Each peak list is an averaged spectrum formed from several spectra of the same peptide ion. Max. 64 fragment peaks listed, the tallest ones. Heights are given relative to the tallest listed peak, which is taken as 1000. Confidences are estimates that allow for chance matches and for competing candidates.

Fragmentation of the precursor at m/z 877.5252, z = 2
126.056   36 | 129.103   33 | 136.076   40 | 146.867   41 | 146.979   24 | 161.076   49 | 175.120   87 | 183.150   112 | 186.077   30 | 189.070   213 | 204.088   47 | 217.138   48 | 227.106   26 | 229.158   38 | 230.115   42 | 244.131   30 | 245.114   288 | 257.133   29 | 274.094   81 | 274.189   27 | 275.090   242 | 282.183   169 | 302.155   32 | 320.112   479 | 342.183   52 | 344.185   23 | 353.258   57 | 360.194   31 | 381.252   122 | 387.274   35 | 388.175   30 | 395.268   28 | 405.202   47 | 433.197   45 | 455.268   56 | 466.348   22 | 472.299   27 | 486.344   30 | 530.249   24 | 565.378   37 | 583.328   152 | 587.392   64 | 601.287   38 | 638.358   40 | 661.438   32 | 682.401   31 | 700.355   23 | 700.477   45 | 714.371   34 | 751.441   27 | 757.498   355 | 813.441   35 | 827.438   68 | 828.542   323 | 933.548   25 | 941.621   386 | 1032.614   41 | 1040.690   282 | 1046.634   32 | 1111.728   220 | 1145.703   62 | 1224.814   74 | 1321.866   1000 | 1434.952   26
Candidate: GMMLPLAVLAGLTVLVR, 99%
PTMs: none
Molecular formula: C80H144N20O19S2
Calculated mass: 1753.0358 Da
Matched intensity: 69%
From protein: Hydrogenase-2 operon protein HybA (hybA, P0AAJ8)
Organism: Escherichia coli
Order not shown by the fragments: G1-M2
Peak identities: a2 = 161.076, y1 = 175.120, b2 = 189.070, y2 = 274.189, PLA internal = 282.183, b3 = 320.112, MLP internal = 342.183, PLAV internal = 381.252, y3 = 387.274, LPLA internal = 395.268, a4 = 405.202, b4 = 433.197, MLPL internal = 455.268, y4 = 486.344, b5 = 530.249, PLAVLA internal = 565.378, y5 = 587.392, y13^2+ = 661.438, y6 = 700.477, b7 = 714.371, y7 = 757.498, b8 = 813.441, y8 = 828.542, y9 = 941.621, y10 = 1040.690, y11 = 1111.728, y12 = 1224.814, y13 = 1321.866, y14 = 1434.952

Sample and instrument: Species sampled: Escherichia coli. The experiment used HCD for fragmentation.